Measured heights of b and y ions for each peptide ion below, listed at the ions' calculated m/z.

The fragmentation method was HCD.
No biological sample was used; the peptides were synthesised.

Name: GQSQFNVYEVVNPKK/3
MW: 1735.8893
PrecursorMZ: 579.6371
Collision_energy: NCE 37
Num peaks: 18
147.113 18 y1
186.087 62 b2
273.119 8 b3
275.208 18 y2
372.261 100 y3
401.178 2 b4
486.303 58 y4
548.246 2 b5
585.372 53 y5
595.332 2 y10++
662.289 2 b6
684.440 49 y6
761.358 6 b7
813.483 76 y7
976.546 87 y8
1075.615 21 y9
1189.658 18 y10
1336.726 12 y11

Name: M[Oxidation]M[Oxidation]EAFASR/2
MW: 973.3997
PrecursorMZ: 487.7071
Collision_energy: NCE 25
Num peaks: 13
175.119 8 y1
262.151 17 y2
295.078 40 b2
333.188 37 y3
414.189 12 y7++
424.121 17 b3
480.257 56 y4
495.158 17 b4
551.294 88 y5
642.226 6 b5
680.336 100 y6
713.263 2 b6
827.372 13 y7

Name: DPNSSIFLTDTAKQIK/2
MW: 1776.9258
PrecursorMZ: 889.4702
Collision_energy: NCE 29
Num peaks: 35
147.113 10 y1
213.087 12 b2
260.197 10 y2
327.130 14 b3
388.255 12 y3
414.162 29 b4
501.194 22 b5
516.350 12 y4
582.835 4 y10++
587.388 6 y5
614.278 19 b6
639.377 3 y11++
682.893 6 y12++
688.435 21 y6
726.409 13 y13++
759.875 6 b14++
761.346 21 b7
783.430 13 y14++
803.462 18 y7
816.417 3 b15++
831.957 100 y15++
874.430 15 b8
904.510 51 y8
975.478 4 b9
1017.594 43 y9
1090.505 2 b10
1164.662 82 y10
1191.553 2 b11
1277.746 23 y11
1364.778 21 y12
1390.685 1 b13
1451.810 12 y13
1518.743 3 b14
1565.853 5 y14
1631.828 2 b15